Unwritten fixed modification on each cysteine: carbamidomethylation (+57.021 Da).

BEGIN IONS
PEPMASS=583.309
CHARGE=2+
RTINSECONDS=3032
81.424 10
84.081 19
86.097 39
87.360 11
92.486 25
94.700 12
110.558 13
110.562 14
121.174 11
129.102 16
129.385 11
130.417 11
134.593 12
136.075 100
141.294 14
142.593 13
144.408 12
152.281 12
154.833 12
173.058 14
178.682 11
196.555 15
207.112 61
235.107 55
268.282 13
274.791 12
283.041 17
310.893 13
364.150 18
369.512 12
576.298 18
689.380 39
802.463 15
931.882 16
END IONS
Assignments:
| m/z | ion |
|---|---|
| 576.298 | y5 |
| 689.380 | y6 +L |
| 802.463 | y7 +I |
| 235.107 | b2 +YA |
| 364.150 | b3 +E |
| 129.102 | y1-H2O |
| 207.112 | a2 |
| 84.081 | immonium K-NH3 |
| 86.097 | immonium L/I |
| 136.075 | immonium Y |
Matches:
  YAEILEQTAK | fairly high, 90%
Chemical formula: C52H84N12O18
Theoretical neutral mass: 1164.6027 Da
Backbone bonds with an ion: 4 of 9
Observed mass: 1164.603 Da

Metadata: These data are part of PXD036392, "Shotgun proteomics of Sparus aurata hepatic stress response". The sample comes from Sparus aurata. Experimental condition: material: liver; trial: overcrowding; time: 54 days. Digestion protease: trypsin. Instrument for these spectra: Q Exactive.